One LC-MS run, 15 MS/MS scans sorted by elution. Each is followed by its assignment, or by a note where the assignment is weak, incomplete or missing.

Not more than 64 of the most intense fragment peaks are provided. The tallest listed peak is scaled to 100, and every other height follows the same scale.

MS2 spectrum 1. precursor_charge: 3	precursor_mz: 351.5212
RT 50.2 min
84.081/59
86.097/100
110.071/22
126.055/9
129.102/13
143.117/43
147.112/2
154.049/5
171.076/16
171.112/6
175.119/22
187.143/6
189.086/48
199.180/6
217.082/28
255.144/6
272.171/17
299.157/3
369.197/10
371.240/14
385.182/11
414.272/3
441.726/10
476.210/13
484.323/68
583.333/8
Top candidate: AVLGDAHVDR
Probability: 90%
Also possible: n/a
Neutral mass: 1051.542 Da
Assignments: 175.119 (y_1); 299.157 (y_5++); 385.182 (y_7++); 441.726 (y_8++); 171.112 (b_2); 143.117 (a_2); 86.097 (imm. L/I); 110.071 (imm. H)

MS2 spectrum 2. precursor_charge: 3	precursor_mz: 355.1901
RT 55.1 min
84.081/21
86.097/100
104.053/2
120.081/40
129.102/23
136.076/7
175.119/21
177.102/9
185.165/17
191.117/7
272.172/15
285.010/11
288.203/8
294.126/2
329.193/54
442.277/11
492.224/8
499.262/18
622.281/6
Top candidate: GFKDSSLGPR
Probability: 90%
Also possible: n/a
Neutral mass: 1062.548 Da
Assignments: 175.119 (y_1); 272.172 (y_2); 329.193 (y_3); 442.277 (y_4); 622.281 (b_6); 177.102 (a_2); 84.081 (imm. K-NH3); 86.097 (imm. L/I); 120.081 (imm. F)

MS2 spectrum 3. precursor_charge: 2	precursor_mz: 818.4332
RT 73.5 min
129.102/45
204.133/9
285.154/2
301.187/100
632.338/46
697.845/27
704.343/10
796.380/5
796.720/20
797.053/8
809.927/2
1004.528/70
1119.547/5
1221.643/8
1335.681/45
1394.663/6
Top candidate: LKGAFDPHNQLNPGK
Probability: 90%
Also possible: n/a
Neutral mass: 1634.852 Da
Assignments: 204.133 (y_2); 301.187 (y_3); 1004.528 (y_9); 1119.547 (y_10); 1394.663 (y_13); 697.845 (y_13++); 632.338 (b_6); 1221.643 (b_11); 1335.681 (b_12); 129.102 (y_1-H2O); 809.927 (precursor-NH3++); 704.343 (internal PHNQLN)

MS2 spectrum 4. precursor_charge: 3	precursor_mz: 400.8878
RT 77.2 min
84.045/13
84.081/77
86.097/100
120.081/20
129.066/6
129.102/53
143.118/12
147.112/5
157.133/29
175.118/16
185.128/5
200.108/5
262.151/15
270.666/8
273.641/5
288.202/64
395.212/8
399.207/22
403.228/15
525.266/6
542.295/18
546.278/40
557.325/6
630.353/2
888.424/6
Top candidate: KAINDIFHSR
Probability: 99%
Also possible: n/a
Neutral mass: 1199.642 Da
Assignments: 175.118 (y_1); 262.151 (y_2); 399.207 (y_3); 200.108 (y_3++); 546.278 (y_4); 273.641 (y_4++); 888.424 (y_7); 542.295 (b_5); 525.266 (b_5-NH3); 395.212 (precursor-NH3+++); 157.133 (internal AI-CO); 185.128 (internal AI); 84.081 (imm. K-NH3); 86.097 (imm. L/I); 120.081 (imm. F)

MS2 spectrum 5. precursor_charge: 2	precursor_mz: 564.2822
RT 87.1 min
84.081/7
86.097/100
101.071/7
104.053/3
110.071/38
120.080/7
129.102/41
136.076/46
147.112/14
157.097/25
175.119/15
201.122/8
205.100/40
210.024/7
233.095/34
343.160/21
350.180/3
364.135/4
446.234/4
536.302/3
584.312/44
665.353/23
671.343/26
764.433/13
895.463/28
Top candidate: TMMVFGDAKK
Probability: 90%
Also possible: n/a
Neutral mass: 1126.550 Da
Assignments: 147.112 (y_1); 665.353 (y_6); 764.433 (y_7); 895.463 (y_8); 233.095 (b_2); 364.135 (b_3); 129.102 (y_1-H2O); 205.100 (a_2); 84.081 (imm. K-NH3); 104.053 (imm. M); 120.080 (imm. F)

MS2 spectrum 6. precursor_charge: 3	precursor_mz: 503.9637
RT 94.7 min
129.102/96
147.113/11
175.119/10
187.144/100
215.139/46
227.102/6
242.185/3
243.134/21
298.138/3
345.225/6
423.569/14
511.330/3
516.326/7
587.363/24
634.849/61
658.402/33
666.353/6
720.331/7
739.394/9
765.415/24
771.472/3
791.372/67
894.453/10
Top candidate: KLPEAEALAAVNKR
Probability: 90%
Also possible: n/a
Neutral mass: 1508.869 Da
Assignments: 175.119 (y_1); 516.326 (y_4); 587.363 (y_5); 658.402 (y_6); 771.472 (y_7); 634.849 (y_12++); 423.569 (y_12+++); 242.185 (b_2); 739.394 (b_7); 298.138 (internal PEA)

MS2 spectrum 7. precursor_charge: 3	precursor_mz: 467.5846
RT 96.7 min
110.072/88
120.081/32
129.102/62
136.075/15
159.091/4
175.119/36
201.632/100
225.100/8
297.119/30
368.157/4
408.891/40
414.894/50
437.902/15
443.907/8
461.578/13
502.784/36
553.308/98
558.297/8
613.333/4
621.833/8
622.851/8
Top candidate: ASHTFNLLDARR
Probability: 90%
Also possible: n/a
Neutral mass: 1399.732 Da
Assignments: 175.119 (y_1); 201.632 (y_3++); 502.784 (y_8++); 553.308 (y_9++); 621.833 (y_10++); 414.894 (y_10+++); 443.907 (y_11+++); 613.333 (y_5-NH3); 461.578 (precursor-H2O+++); 225.100 (internal SH); 110.072 (imm. H); 120.081 (imm. F)

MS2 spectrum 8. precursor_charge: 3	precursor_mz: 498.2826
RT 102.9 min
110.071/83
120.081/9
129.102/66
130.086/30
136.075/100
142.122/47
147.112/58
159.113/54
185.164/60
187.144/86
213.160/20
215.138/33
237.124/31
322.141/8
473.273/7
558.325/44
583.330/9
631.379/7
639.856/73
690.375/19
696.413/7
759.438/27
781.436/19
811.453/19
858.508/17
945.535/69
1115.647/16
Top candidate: LTYGLSVQQDKIK
Probability: 50%
Also possible: LTYGLSVQQDKLK - 50%
Neutral mass: 1491.826 Da
Assignments for the leading candidate: 147.112 (y_1); 631.379 (y_5); 759.438 (y_6); 858.508 (y_7); 945.535 (y_8); 473.273 (y_8++); 1115.647 (y_10); 558.325 (y_10++); 639.856 (y_11++); 690.375 (y_12++); 215.138 (b_2); 129.102 (y_1-H2O); 130.086 (y_1-NH3); 187.144 (a_2); 322.141 (internal TYG); 136.075 (imm. Y)

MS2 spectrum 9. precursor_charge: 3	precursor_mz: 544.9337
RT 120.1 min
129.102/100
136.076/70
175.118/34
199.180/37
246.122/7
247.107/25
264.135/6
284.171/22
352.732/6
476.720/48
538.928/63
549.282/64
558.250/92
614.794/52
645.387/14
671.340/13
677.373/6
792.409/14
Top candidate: QYLLYC[Carbamidomethyl]DKGVMSR
Probability: 99%
Also possible: n/a
Neutral mass: 1631.779 Da
Assignments: 175.118 (y_1); 549.282 (y_5); 677.373 (y_6); 792.409 (y_7); 476.720 (y_8++); 558.250 (y_9++); 614.794 (y_10++); 671.340 (y_11++); 264.135 (a_2); 538.928 (precursor-H2O+++); 136.076 (imm. Y)

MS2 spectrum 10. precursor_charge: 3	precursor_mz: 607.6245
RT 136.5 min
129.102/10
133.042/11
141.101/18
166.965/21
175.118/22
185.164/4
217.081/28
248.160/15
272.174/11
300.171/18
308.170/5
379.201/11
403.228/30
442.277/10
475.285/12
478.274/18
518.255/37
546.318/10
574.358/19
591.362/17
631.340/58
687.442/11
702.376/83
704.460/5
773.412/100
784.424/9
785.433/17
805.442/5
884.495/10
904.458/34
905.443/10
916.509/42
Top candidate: QAITSAGAGC[Carbamidomethyl]MAALDVER
Probability: 90%
Also possible: n/a
Neutral mass: 1819.852 Da
Assignments: 175.118 (y_1); 403.228 (y_3); 518.255 (y_4); 631.340 (y_5); 702.376 (y_6); 773.412 (y_7); 904.458 (y_8); 133.042 (imm. C(cam))
Probably co-isolated: LGHAVILLGSEHEGKVVLVAGVTK (4+, m/z 607.36): 248.160 (y_2); 308.170 (b_3); 475.285 (y_5); 478.274 (b_5); 574.358 (y_6); 591.362 (b_6); 687.442 (y_7)

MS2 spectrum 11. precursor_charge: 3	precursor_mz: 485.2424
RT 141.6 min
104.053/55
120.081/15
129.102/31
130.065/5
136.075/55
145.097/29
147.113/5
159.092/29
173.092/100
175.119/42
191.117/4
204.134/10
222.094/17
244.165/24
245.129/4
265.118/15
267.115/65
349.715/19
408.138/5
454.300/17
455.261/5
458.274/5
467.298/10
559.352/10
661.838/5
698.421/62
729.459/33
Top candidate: MYEDWGLNKLGK
Probability: 99%
Also possible: n/a
Neutral mass: 1452.705 Da
Assignments: 147.113 (y_1); 204.134 (y_2); 559.352 (y_5); 729.459 (y_7); 458.274 (y_8++); 661.838 (y_11++); 129.102 (y_1-H2O); 267.115 (a_2); 408.138 (internal YED); 104.053 (imm. M); 136.075 (imm. Y); 159.092 (imm. W)

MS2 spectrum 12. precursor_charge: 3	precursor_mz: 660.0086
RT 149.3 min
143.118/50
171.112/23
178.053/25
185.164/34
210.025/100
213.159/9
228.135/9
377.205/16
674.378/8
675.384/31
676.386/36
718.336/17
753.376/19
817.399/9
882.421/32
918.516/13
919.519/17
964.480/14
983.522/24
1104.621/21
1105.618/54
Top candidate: GLGLVKDDANIENYVTEK
Probability: 90%
Also possible: n/a
Neutral mass: 1977.004 Da
Assignments: 377.205 (y_3); 753.376 (y_6); 882.421 (y_7); 171.112 (b_2); 228.135 (b_3); 983.522 (b_10); 143.118 (a_2)

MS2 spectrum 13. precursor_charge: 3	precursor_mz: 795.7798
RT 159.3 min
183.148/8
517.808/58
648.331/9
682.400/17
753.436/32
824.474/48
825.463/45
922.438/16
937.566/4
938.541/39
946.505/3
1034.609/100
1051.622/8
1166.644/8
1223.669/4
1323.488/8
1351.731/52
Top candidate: LRLGEQGALLDGQPLAASGHLIR
Probability: 90%
Also possible: n/a
Neutral mass: 2384.318 Da
Assignments: 682.400 (y_6); 753.436 (y_7); 824.474 (y_8); 937.566 (y_9); 1034.609 (y_10); 517.808 (y_10++); 825.463 (b_8); 938.541 (b_9); 1051.622 (b_10); 1166.644 (b_11); 1223.669 (b_12); 1351.731 (b_13)

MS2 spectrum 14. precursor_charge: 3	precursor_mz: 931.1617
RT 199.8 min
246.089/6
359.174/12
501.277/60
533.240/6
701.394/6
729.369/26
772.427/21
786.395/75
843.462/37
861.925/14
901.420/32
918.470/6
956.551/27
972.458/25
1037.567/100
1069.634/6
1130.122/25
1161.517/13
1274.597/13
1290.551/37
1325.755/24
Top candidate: AFDQAGKPIAAVC[Carbamidomethyl]HGAQLLAAAGVLEGR
Probability: 90%
Also possible: n/a
Neutral mass: 2790.463 Da
Assignments: 701.394 (y_7); 772.427 (y_8); 843.462 (y_9); 956.551 (y_10); 1069.634 (y_11); 1325.755 (y_14); 1037.567 (y_21++); 1130.122 (y_23++); 533.240 (b_5); 861.925 (b_17++); 918.470 (b_18++)

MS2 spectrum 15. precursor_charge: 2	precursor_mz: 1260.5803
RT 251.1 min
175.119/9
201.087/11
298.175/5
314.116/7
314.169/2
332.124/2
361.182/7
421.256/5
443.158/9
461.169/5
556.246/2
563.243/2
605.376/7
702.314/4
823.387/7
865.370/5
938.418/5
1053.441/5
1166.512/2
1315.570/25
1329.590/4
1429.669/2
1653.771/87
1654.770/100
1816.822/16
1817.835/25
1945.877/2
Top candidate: EM[Oxidation]ADLKYPQIYVDDLFSDADR
Probability: 90%
Also possible: n/a
Neutral mass: 2519.146 Da
Assignments: 175.119 (y_1); 361.182 (y_3); 563.243 (y_5); 823.387 (y_7); 938.418 (y_8); 1053.441 (y_9); 1315.570 (y_11); 1653.771 (y_14); 1816.822 (y_15); 1654.770 (y_14 13C); 1817.835 (y_15 13C)

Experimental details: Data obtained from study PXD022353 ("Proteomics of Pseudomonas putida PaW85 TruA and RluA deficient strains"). Source organism: Pseudomonas putida KT2440. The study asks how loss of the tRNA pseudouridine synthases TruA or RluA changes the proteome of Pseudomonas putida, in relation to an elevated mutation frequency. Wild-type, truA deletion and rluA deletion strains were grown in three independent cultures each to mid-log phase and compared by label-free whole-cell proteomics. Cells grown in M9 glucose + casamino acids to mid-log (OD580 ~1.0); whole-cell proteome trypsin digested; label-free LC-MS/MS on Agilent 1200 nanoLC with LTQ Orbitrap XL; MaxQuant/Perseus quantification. Experimental condition: strain: PaW85 (KT2440 isogenic); material: whole cells; genotype: wild type; medium: M9 glucose + casamino acids; time: mid-log phase. Proteolytic enzyme: trypsin. MS/MS acquired on LTQ Orbitrap XL.